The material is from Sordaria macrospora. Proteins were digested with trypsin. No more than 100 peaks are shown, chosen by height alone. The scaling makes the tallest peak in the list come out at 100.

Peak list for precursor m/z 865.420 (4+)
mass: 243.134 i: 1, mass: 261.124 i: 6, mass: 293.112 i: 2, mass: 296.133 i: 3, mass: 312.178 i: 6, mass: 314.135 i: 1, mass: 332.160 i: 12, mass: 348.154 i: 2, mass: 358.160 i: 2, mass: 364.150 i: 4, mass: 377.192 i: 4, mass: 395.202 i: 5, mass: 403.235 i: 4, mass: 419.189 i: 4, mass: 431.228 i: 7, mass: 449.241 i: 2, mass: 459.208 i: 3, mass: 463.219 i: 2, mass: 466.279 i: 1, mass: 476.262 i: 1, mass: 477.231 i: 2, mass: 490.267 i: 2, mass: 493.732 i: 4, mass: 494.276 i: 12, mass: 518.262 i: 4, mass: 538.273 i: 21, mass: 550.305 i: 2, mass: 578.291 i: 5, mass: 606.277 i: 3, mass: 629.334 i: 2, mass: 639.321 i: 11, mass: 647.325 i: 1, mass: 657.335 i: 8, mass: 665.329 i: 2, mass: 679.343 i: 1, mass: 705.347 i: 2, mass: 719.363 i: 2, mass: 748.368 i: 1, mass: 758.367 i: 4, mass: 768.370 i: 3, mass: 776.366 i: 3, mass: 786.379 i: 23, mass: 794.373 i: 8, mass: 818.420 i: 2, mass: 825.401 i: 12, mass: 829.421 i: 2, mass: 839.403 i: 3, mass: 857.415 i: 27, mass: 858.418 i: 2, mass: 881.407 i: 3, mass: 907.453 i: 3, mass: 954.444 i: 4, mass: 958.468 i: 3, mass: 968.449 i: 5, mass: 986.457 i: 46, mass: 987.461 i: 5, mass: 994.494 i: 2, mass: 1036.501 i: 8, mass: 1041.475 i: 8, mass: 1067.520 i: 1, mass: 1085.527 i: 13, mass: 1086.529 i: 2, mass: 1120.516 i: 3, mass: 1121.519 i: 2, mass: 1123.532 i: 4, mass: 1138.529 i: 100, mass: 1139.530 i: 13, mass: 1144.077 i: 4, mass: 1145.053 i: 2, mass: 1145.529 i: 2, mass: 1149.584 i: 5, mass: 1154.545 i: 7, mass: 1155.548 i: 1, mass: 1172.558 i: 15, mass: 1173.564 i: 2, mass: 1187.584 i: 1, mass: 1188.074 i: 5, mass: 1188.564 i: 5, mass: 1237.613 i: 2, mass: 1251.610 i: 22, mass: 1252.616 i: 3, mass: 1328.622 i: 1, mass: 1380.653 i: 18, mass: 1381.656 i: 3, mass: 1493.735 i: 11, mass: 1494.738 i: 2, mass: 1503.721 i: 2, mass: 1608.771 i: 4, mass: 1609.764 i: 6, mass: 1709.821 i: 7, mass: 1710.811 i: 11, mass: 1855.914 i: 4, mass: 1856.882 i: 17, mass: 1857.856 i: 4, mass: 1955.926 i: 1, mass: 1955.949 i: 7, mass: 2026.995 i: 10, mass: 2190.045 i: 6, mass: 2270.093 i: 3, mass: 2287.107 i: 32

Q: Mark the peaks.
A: 243.134 internal IE, 261.124 y4-NH3^2, 293.112 internal YE, 296.133 b3, 312.178 y2, 314.135 internal PSE, 332.160 internal PYA, 348.154 internal SPY, 358.160 internal DIE, 364.150 internal YEA, 377.192 b4-H2O, 395.202 b4, 419.189 internal SPYA, 431.228 internal PYAV, 449.241 internal SVVY, 459.208 internal TDIE, 463.219 internal VYEA, 466.279 a5, 476.262 b5-H2O, 477.231 internal FTDI, 493.732 b9^2, 494.276 b5, 538.273 y4, 639.321 y5, 657.335 b6, 679.343 internal PYAVFT, 768.370 b7-H2O, 786.379 b7, 825.401 y6, 829.421 a8, 839.403 b8-H2O, 857.415 b8, 858.418 b8 iso1, 954.444 y7, 958.468 a9, 968.449 b9-H2O, 986.457 b9, 987.461 b9 iso1, 1041.475 y8, 1067.520 b10-H2O, 1085.527 b10, 1086.529 b10 iso1, 1120.516 y9-H2O, 1121.519 y9-H2O iso1, 1138.529 y9, 1139.530 y9 iso1, 1154.545 b11-H2O, 1155.548 b11-H2O iso1, 1172.558 b11, 1173.564 b11 iso1, 1251.610 y10, 1252.616 y10 iso1, 1328.622 y23-NH3^2, 1380.653 y11, 1381.656 y11 iso1, 1493.735 y12, 1494.738 y12 iso1, 1503.721 b14, 1608.771 y13, 1609.764 y13 iso1, 1709.821 y14, 1710.811 y14 iso1, 1856.882 y15, 1955.949 y16, 2026.995 y17, 2190.045 y18, 2270.093 y19-NH3, 2287.107 y19

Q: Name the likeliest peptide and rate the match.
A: AHSVVYEAEVSPYAVFTDIELPSEWTPEHR [fairly high]

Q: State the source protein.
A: FAD dependent oxidoreductase domain-containing protein (SMACR_06593, A0A8S8ZTL9), residues 301 to 330.